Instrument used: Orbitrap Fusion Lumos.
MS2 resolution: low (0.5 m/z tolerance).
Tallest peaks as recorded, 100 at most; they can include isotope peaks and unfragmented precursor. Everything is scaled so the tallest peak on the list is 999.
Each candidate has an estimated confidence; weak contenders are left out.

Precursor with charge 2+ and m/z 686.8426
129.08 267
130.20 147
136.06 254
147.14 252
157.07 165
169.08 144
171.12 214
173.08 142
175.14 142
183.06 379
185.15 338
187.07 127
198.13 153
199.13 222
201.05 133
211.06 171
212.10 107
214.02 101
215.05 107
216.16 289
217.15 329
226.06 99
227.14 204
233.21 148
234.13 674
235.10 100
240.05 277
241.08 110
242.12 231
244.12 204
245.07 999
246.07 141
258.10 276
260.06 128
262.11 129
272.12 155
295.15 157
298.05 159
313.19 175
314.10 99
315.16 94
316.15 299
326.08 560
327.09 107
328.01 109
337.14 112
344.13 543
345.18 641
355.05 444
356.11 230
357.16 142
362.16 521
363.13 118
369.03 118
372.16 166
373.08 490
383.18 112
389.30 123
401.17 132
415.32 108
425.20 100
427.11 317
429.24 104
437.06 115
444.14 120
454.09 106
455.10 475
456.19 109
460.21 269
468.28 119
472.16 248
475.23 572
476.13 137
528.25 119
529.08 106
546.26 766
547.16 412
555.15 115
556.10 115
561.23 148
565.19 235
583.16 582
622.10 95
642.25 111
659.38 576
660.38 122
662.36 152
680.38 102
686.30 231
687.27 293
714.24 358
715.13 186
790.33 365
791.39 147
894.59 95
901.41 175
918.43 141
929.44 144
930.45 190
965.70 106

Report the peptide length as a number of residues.
Peptide length = 12 residues.

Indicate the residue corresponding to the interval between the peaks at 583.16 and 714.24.
The gap equals 131.08 and corresponds to methionine (M), which has a residue mass of 131.04.

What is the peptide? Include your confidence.
* (-18.01)-EVDEQMLAIQSK	99%

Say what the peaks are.
y1-H2O = 129.08, y1 = 147.14, a2 = 183.06, b2 = 211.06, y2 = 234.13, a3 = 298.05, b3 = 326.08, y3 = 362.16, y3 isotope = 363.13, a4 = 427.11, b4-H2O = 437.06, b4 = 455.10, b4 isotope = 456.19, y4 = 475.23, y4 isotope = 476.13, y5-H2O = 528.25, y5 = 546.26, a5 = 555.15, b5-H2O = 565.19, b5 = 583.16, y6 = 659.38, y6 isotope = 660.38, b6 = 714.24, b6 isotope = 715.13, y7 = 790.33, y7 isotope = 791.39, y8-NH3 = 901.41, y8 = 918.43

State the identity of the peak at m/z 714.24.
mz=714.24; ion=b6; description=the first 6 residues (EVDEQM), charge 1+

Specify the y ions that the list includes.
y1, y2, y3, y4, y5, y6, y7 and y8.

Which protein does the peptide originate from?
Tubulin beta-3 chain (Tubb3, Q4QRB4), residues 325 to 336.